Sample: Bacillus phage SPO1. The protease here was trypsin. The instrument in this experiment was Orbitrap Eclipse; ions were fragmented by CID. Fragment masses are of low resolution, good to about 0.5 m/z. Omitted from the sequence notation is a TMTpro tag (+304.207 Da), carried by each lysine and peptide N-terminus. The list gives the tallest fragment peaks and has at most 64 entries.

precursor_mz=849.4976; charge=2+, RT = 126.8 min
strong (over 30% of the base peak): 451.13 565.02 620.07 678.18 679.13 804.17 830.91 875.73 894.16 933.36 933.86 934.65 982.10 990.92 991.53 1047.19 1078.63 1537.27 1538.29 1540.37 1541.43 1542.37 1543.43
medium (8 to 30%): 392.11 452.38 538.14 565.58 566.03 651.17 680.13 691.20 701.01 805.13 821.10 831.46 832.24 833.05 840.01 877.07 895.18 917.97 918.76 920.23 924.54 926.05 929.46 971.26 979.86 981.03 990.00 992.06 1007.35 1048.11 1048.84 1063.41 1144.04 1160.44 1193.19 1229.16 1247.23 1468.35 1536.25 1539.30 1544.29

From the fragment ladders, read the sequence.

For the precursor at m/z 849.4976 in charge state 2+, the neutral mass is 1696.981 Da.

Reading the y ions from the C-terminus, with water plus a proton (19.018) as the start:
y1 451.13: +432.11 = K(+304.21)
y2 538.14: +87.01 = S
y3 651.17: +113.03 = L/I
y5 894.16: +242.99 = a mass that would fit D + Q, or E + N, or G + W, or R + S
y6 1007.35: +113.19 = L/I
y7 1078.63: +71.28 = A
y8 1193.19: +114.56 = D
Subtract the last y ion from the whole peptide (MH+): 504.80 = a mass that would fit L/I + S, or N + S, or T + V, after taking off the terminal +304.21

b series, N-terminal residue first, counted from a proton (1.007):
b1 392.11: +391.10 = S with the terminal +304.21
b3 620.07: +227.96 = a mass that would fit D + L/I, or E + V, or M + P, or N + N
b4 691.20: +71.13 = A
b5 804.17: +112.97 = L/I
b7 1047.19: +243.02 = a mass that would fit D + Q, or E + N, or G + W, or R + S
b8 1160.44: +113.25 = L/I
b9 1247.23: +86.79 = S
Delta (MH+ - H2O - last b): 432.75 = K(+304.21)

Between the cleavages of b 392.11 and y 1193.19, by the precursor mass: 113.70 = L/I

Together the steps give SLDAL(243.02 Da)LSK, with each open stretch written as its mass. Each L may be isoleucine.

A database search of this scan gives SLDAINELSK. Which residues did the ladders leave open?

- NE: calculated 243.086, observed 243.02
Total: 1696.986 Da calculated, 1696.981 Da from the precursor.

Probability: 99%
Ion assignments:
392.11 b1+
451.13 y1+
538.14 y2+
620.07 b3+
651.17 y3+
691.20 b4+
804.17 b5+
805.13 b5+ 13C
894.16 y5+
895.18 y5+ 13C
1007.35 y6+
1047.19 b7+
1048.11 b7+ 13C
1078.63 y7+
1160.44 b8+
1193.19 y8+
1247.23 b9+